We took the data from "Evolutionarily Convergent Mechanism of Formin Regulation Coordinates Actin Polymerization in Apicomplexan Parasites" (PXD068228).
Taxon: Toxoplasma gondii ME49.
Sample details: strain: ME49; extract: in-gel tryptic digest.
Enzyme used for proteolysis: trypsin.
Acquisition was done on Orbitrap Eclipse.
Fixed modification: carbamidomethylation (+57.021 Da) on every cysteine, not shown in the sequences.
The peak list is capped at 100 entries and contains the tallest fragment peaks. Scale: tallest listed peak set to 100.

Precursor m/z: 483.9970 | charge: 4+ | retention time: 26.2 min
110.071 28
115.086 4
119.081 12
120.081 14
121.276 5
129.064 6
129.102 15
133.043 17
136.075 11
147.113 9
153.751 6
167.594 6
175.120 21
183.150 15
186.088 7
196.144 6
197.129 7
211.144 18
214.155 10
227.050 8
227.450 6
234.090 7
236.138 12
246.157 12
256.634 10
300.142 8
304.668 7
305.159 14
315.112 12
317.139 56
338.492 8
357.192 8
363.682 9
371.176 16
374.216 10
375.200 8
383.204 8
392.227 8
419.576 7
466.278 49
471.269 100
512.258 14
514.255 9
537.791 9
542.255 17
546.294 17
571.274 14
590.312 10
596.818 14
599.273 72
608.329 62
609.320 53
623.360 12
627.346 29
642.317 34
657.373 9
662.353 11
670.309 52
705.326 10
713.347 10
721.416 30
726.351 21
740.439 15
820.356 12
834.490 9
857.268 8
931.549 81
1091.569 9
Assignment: RCPAGGAATCPLLHPAQR
Certainty: high
Chemical formula: C80H133N29O23S2; Precursor error: +1.0 ppm; Explained intensity: 62%; Protein: C3H1-type domain-containing protein (TGME49_306400, S8G6X4); Precursor neutral mass: 1931.959 Da; Residues whose order the peaks leave open: R1-C2, P3-G5, A16-Q17
Peaks accounted for: y1 at 175.120; y3 at 374.216; y4 at 471.269; y4²⁺ at 236.138; y5 at 608.329; y5²⁺ at 304.668; y6 at 721.416; y7 at 834.490; y8 at 931.549; y8²⁺ at 466.278; y9²⁺ at 546.294; y10²⁺ at 596.818; b2 at 317.139; b5 at 542.255; b6 at 599.273; b6²⁺ at 300.142; b7 at 670.309; b8²⁺ at 371.176; y3-NH3 at 357.192; a5 at 514.255; a7 at 642.317; int(PL-CO) at 183.150; int(AGG) at 186.088; int(PL) at 211.144; imm. H at 110.071; imm. C(cam) at 133.043